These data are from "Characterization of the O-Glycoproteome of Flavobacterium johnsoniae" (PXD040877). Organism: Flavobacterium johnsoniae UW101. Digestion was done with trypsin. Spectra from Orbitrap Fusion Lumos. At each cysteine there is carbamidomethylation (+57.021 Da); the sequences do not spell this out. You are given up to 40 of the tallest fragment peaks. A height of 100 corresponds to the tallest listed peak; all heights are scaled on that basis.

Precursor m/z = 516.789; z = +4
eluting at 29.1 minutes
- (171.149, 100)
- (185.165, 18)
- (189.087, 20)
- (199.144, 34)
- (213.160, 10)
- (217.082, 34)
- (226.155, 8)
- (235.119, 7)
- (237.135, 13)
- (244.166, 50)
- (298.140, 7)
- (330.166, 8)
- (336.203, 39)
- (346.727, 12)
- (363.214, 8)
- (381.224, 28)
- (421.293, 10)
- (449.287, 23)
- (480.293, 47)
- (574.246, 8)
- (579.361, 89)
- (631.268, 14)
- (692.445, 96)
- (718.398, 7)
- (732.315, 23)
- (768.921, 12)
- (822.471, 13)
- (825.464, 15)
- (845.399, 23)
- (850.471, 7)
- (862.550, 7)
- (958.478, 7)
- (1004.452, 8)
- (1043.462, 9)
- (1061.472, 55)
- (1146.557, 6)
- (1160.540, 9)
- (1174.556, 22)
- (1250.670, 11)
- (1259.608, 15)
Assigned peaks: y2+ 244.166, y3+ 381.224, y4+ 480.293, y5+ 579.361, y6+ 692.445, y6++ 346.727, y8+ 862.550, y12+ 1250.670, y14++ 718.398, y15++ 768.921, y16++ 825.464, b2+ 199.144, b13+ 1259.608, y2-H2O+ 226.155, y3-H2O+ 363.214, a2+ 171.149, internal IV-CO 185.165, internal SE-CO 189.087, internal IV 213.160, internal SE 217.082, internal HP 235.119, internal VH 237.135, internal SEL 330.166, internal VVH 336.203, internal IVVH 449.287
Suggested sequence: VVSELTGKADSDGIIVVHPK
ID confidence: confident
PTMs: none | Molecular formula: C91H154N24O30 | Theoretical neutral mass: 2063.1263 Da | Cleavages seen: 12 of 19 | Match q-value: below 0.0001 | From protein: Hypothetical lipoprotein (Fjoh_0561, A5FMH4) | Protein's organism: Flavobacterium johnsoniae